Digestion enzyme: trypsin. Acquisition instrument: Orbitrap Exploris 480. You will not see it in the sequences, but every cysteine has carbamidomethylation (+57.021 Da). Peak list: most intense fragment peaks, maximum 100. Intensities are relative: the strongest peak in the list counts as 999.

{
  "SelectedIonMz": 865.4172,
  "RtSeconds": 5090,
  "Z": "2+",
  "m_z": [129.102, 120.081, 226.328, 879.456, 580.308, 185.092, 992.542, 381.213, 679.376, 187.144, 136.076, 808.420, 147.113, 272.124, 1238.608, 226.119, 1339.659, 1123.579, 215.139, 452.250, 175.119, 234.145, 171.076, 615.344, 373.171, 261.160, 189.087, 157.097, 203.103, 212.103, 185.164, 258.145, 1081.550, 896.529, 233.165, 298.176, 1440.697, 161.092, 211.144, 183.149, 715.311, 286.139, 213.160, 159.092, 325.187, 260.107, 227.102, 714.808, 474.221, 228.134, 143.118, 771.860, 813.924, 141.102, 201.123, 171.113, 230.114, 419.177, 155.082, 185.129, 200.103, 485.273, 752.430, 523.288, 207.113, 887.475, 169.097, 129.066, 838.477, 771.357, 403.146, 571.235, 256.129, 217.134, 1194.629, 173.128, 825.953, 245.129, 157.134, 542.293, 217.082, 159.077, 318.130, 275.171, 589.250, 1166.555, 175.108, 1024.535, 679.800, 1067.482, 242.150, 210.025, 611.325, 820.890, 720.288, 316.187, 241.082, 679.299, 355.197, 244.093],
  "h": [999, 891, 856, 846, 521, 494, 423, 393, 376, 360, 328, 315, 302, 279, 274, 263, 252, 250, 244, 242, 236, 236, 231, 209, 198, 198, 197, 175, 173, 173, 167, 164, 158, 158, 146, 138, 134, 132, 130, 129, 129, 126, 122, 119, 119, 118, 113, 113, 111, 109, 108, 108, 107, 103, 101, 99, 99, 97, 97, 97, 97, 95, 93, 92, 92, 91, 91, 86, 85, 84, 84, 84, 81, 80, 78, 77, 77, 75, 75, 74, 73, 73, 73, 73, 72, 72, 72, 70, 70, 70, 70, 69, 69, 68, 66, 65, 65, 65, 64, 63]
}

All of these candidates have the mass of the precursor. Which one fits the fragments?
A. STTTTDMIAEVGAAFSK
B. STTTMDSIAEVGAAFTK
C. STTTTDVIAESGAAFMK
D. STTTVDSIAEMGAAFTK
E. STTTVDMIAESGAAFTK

A, that is, STTTTDMIAEVGAAFSK. The counts of b and y ions that match are 15 for A, 4 for B, 6 for C, 4 for D and 4 for E.

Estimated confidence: high, 99%
Identified fragments:
F immonium: 120.08
y1-H2O: 129.10
y1: 147.11
a2: 161.09
b2-H2O: 171.08
b2: 189.09
GAA internal: 200.10
VGA internal: 228.13
y2: 234.15
b3-H2O: 272.12
EVG internal: 286.14
TTD internal: 318.13
b4-H2O: 373.17
y3: 381.21
TTTD internal: 419.18
y4: 452.25
b5-H2O: 474.22
y5: 523.29
y6: 580.31
b6-H2O: 589.25
y7: 679.38
b7-H2O: 720.29
y8: 808.42
y9: 879.46
y10: 992.54
y11: 1123.58
y12: 1238.61
y13: 1339.66
y14: 1440.70